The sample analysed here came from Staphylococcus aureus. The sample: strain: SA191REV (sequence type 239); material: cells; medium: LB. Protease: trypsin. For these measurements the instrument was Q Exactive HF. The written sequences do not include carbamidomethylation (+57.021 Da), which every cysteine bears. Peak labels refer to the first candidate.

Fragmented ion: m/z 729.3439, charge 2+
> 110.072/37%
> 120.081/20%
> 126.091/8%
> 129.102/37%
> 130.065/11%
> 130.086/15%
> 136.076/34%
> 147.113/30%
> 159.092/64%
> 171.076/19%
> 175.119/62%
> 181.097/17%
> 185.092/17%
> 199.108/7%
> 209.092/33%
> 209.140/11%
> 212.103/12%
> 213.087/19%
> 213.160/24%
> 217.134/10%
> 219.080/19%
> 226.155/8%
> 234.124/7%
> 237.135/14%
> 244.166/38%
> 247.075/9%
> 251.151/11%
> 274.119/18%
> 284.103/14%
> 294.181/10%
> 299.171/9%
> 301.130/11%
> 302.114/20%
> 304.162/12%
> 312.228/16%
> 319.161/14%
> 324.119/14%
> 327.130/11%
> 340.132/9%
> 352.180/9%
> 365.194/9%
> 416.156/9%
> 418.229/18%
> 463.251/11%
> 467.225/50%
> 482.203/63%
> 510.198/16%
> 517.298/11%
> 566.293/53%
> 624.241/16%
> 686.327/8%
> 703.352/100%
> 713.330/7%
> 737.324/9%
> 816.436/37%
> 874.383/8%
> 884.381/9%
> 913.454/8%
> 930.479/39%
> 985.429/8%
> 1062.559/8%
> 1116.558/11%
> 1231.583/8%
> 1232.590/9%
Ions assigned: 175.119 is y1 +R; 304.162 is y2 +E; 467.225 is y3 +Y; 566.293 is y4 +V; 703.352 is y5 +H; 352.180 is y5^2; 816.436 is y6 +I; 930.479 is y7 +N; 1116.558 is y8 +W; 1231.583 is y9 +D; 686.327 is y5-17; 913.454 is y7-17; 209.092 is b2-18; 324.119 is b3-18; 510.198 is b4-18; 624.241 is b5-18; 737.324 is b6-18; 874.383 is b7-18; 199.108 is a2; 185.092 is internal PD-28; 209.140 is internal HV-28; 213.087 is internal PD; 237.135 is internal HV; 251.151 is internal IH; 274.119 is internal DW-28; 301.130 is internal WN; 302.114 is internal DW; 365.194 is internal NIH; 416.156 is internal DWN; 110.072 is imm(H); 136.076 is imm(Y); 159.092 is imm(W); 1232.590 is y9 M+1
Hits:
  EPDWNIHVYER	99%
Chemical formula: C66H92N18O20 | Monoisotopic mass: 1456.6735 Da | Share of listed intensity explained: 61% | Cleavages seen: 9 of 10 | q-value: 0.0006 | Species: Staphylococcus aureus | Termini: one end was not made by the enzyme